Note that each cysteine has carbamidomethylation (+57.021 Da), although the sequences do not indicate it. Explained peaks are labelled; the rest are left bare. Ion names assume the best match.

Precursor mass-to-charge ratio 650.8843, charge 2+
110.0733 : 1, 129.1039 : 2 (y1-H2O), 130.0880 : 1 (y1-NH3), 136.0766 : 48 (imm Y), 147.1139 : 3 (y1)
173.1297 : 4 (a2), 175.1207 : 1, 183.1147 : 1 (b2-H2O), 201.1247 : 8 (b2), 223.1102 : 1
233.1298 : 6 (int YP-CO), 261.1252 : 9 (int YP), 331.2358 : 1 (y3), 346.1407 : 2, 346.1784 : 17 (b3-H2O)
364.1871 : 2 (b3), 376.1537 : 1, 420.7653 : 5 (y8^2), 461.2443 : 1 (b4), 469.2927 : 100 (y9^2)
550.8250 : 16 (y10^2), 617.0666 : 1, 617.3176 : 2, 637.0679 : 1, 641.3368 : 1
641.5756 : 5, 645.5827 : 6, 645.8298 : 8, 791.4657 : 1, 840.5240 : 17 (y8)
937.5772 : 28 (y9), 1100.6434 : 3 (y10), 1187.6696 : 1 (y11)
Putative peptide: LSYPPAVIEALK
Conf.: near certain, 99%
Next best: none close
Elemental formula: C62H101N13O17
Share of listed intensity explained: 89%
Bond coverage: 6 of 11
Protein: Dual specificity calcium/calmodulin-dependent 3',5'-cyclic nucleotide phosphodiesterase 1C (PDE1C, Q14123)
Residues: 153-164
Organism: Homo sapiens
Stretches of unproven order: P5-E9, A10-L11

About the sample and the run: The biological source of the sample is Homo sapiens. Fragmentation was carried out by HCD.